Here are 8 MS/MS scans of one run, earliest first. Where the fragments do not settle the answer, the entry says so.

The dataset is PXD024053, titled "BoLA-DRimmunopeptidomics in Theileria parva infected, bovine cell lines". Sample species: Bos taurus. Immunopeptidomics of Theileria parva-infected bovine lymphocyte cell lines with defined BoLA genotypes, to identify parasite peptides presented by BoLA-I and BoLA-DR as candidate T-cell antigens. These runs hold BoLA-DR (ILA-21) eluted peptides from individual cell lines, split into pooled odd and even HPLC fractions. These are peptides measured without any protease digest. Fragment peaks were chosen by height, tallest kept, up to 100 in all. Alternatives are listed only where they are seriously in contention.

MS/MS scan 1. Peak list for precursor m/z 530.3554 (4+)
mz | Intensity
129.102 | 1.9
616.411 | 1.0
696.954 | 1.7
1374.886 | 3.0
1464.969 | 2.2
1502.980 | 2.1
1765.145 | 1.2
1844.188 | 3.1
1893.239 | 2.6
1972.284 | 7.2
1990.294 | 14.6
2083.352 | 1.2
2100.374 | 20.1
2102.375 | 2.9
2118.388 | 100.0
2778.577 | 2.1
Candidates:
  KPKTAKPKAAKPKKAAAKKK [fairly confident, 90%]
Modified residues: none; Formula: C97H180N30O22; Matched intensity: 83%; Protein: H1.4 linker histone, cluster member (H1-4, G3MWV5); Precursor neutral mass: 2117.392 Da
Explained peaks: y6 616.411; y14 1464.969; y17 1765.145; y18 1893.239; y19 1990.294; b13 1374.886; b14 1502.980; b18 1844.188; b19 1972.284; y1-H2O 129.102; precursor 2118.388

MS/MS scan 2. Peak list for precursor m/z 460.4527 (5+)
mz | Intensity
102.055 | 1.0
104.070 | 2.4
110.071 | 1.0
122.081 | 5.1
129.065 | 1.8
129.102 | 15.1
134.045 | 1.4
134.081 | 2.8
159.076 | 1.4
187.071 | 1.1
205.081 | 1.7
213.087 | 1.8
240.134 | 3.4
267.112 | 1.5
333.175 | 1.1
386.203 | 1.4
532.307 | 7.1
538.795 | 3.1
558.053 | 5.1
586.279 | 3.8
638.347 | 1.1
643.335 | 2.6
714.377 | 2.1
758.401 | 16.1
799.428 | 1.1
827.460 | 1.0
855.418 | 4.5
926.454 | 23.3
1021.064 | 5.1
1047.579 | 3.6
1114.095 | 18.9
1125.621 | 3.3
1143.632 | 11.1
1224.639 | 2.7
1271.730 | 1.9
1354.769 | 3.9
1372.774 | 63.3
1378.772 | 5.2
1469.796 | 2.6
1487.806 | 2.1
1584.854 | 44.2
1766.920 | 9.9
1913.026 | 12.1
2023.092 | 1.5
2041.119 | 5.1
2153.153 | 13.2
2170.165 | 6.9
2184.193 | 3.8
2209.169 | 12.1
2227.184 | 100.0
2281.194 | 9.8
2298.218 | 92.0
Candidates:
  AGEKAEKPDTKEKKPEAKKAD [confident, 99%]
Modified residues: none; Formula: C98H168N28O35; Matched intensity: 87%; Protein: Large ribosomal subunit protein eL6 (RPL6, Q58DQ3); Precursor neutral mass: 2297.227 Da
Explained peaks: y1 134.045; y2 205.081; y3 333.175; y5 532.307; y7 758.401; y10 1143.632; y11 1271.730; y12 1372.774; y13 1487.806; y14 1584.854; y17 1913.026; y17+++ 638.347; y18 2041.119; y18++ 1021.064; y19 2170.165; y20 2227.184; y20++ 1114.095; b2 129.065; b4 386.203; b6 586.279; b7 714.377; b9 926.454; b16 1766.920; b19++ 1047.579; y2-H2O 187.071; y6-H2O 643.335; y10-H2O 1125.621; y12-H2O 1354.769; y13-H2O 1469.796; y19-NH3 2153.153; y20-H2O 2209.169; precursor 2298.218; internal-PD 213.087; imm(E) 102.055

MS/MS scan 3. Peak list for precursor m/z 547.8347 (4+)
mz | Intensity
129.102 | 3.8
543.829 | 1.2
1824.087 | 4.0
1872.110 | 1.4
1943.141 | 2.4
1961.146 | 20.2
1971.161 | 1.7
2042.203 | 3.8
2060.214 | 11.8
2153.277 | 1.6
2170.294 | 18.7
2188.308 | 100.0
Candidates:
  KVHGSLARAGKVRGQTPKVAK [fairly confident, 90%]
Modified residues: none; Formula: C95H170N34O25; Matched intensity: 87%; Precursor neutral mass: 2187.310 Da
Explained peaks: y18 1824.087; y19 1961.146; y20 2060.214; b18 1872.110; b19 1971.161; b20 2042.203; y1-H2O 129.102; y19-H2O 1943.141; precursor 2188.308

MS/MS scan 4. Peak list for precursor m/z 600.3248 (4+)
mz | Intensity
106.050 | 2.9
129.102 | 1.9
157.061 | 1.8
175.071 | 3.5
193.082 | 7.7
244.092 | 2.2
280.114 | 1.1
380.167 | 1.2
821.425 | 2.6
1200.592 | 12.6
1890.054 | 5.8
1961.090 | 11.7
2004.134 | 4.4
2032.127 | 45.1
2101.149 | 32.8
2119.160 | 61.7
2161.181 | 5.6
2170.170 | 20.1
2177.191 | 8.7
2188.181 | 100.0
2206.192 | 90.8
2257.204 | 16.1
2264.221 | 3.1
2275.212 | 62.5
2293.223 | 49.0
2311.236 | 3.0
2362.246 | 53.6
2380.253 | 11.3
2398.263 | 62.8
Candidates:
  RHGFREGTTPKPKRAAVAASSSS [fairly confident, 90%]
Modified residues: none; Formula: C101H168N36O32; Matched intensity: 79%; Precursor neutral mass: 2397.270 Da
Explained peaks: y1 106.050; y2 193.082; y3 280.114; b17 1890.054; b18 1961.090; b19 2032.127; b20 2119.160; b21 2206.192; b22 2293.223; y2-H2O 175.071; b20-H2O 2101.149; b21-H2O 2188.181; b22-H2O 2275.212; a19 2004.134; precursor 2398.263

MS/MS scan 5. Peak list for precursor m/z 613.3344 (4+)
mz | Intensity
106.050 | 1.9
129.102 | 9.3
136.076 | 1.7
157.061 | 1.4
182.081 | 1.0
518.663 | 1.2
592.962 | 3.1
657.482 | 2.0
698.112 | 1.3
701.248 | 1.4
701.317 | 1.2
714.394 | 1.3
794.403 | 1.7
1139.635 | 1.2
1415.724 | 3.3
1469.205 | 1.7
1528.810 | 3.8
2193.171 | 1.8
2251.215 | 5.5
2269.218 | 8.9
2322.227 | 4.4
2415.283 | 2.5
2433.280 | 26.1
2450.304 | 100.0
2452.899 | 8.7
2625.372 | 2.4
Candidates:
  KEKKKGNYYEFLKLQNKEY [fairly confident, 90%]
Modified residues: none; Formula: C114H176N28O32; Matched intensity: 67%; Precursor neutral mass: 2449.308 Da
Explained peaks: y1 182.081; y6 794.403; y17 2193.171; y18 2322.227; b9 1139.635; b11 1415.724; b12 1528.810; b18 2269.218; b18-H2O 2251.215; precursor 2450.304; imm(Y) 136.076

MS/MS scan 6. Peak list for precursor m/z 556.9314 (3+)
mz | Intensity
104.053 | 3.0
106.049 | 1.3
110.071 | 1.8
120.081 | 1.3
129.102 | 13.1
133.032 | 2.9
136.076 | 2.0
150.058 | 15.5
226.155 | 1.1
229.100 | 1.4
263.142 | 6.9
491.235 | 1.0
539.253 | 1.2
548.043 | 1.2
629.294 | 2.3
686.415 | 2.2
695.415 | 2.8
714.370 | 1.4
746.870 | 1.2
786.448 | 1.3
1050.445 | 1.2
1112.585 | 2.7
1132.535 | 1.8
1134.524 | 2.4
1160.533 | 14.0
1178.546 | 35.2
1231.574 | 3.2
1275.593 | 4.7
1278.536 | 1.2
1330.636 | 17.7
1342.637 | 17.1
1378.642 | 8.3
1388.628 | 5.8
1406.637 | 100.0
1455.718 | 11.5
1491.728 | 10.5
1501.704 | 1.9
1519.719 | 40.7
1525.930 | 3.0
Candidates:
  KPMSQMRM[+15.9949]ATPMLM [doubtful, 30%]
  KPM[+15.9949]SQMRMATPMLM [doubtful, 30%]
  KPMSQM[+15.9949]RMATPMLM [doubtful, 30%]
The site of the modification is ambiguous.
Precursor neutral mass: 1667.772 Da
Explained peaks (first sequence): y1 150.058; y2 263.142; y4 491.235; b2 226.155; b9++ 539.253; b10 1178.546; b11 1275.593; b12 1406.637; b13 1519.719; b10-H2O 1160.533; b11-H2O++ 629.294; b12-CH4SO 1342.637; b12-H2O 1388.628; b13-CH4SO 1455.718; b13-H2O 1501.704; a12 1378.642; a13 1491.728; internal-PM 229.100; imm(M) 104.053

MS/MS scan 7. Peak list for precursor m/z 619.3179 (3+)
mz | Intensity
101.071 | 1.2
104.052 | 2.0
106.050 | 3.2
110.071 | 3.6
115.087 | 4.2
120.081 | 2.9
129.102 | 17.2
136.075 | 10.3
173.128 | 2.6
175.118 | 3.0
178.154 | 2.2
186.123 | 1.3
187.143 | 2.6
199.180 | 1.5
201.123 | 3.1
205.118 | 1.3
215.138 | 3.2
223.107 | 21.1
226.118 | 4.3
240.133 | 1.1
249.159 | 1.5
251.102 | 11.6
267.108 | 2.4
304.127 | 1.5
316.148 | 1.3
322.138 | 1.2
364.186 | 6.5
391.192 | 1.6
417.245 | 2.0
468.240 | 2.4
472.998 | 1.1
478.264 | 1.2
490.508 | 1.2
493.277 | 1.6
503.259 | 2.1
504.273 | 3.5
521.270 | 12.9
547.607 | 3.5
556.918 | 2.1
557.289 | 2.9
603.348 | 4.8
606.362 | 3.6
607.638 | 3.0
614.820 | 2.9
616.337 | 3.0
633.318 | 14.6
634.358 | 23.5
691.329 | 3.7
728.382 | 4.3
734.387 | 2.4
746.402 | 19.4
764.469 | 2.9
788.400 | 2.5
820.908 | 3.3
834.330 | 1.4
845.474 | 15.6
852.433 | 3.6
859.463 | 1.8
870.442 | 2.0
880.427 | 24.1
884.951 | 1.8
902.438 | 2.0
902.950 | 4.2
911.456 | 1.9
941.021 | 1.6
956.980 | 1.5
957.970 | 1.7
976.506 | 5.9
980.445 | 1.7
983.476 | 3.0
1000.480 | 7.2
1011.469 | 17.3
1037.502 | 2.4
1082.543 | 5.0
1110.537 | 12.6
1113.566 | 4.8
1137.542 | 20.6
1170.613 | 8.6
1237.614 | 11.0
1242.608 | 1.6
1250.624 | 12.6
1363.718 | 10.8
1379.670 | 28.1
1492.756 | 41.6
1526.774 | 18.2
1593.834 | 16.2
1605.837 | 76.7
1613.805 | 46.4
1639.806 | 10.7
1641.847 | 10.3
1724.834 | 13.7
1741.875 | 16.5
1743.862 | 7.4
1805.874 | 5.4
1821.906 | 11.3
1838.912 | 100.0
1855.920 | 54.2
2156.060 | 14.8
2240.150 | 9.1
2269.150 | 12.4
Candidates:
  SYLIHEHMVITDRIE [confident, 99%]
Modified residues: none; Formula: C82H130N22O25S; Matched intensity: 42%; Protein: Integral membrane protein 2B (ITM2B, Q3T0P7); Precursor neutral mass: 1854.932 Da
Explained peaks: y3 417.245; y5 633.318; y6 746.402; y7 845.474; y8 976.506; y9 1113.566; y9++ 557.289; y10 1242.608; y11 1379.670; y12 1492.756; y13 1605.837; y14++ 884.951; b2 251.102; b3 364.186; b7 880.427; b8 1011.469; b9 1110.537; a2 223.107; a7 852.433; a8 983.476; a9 1082.543; precursor 1855.920; internal-LIHE 493.277; imm(M) 104.052; imm(H) 110.071; imm(Y) 136.075

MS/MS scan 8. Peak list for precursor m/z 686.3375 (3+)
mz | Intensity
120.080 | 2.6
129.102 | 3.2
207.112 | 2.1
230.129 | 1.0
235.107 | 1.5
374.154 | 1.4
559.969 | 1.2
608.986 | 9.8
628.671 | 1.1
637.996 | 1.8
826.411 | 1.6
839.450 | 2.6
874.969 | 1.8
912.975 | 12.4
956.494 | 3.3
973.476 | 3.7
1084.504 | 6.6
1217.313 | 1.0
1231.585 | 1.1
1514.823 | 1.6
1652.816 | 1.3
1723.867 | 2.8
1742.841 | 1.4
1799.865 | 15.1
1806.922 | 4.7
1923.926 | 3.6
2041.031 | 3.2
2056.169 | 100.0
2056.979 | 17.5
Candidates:
  AWGAFRHFPLEQDKPEE [fairly confident, 90%]
Modified residues: none; Formula: C95H133N25O27; Matched intensity: 25%; Protein: Fatty acid synthase (FASN, Q71SP7); Precursor neutral mass: 2055.991 Da
Explained peaks: y3 374.154; y9 1084.504; y10 1231.585; y14 1742.841; y15 1799.865; b7 826.411; b8 973.476; a2 230.129; precursor 2056.979; imm(F) 120.080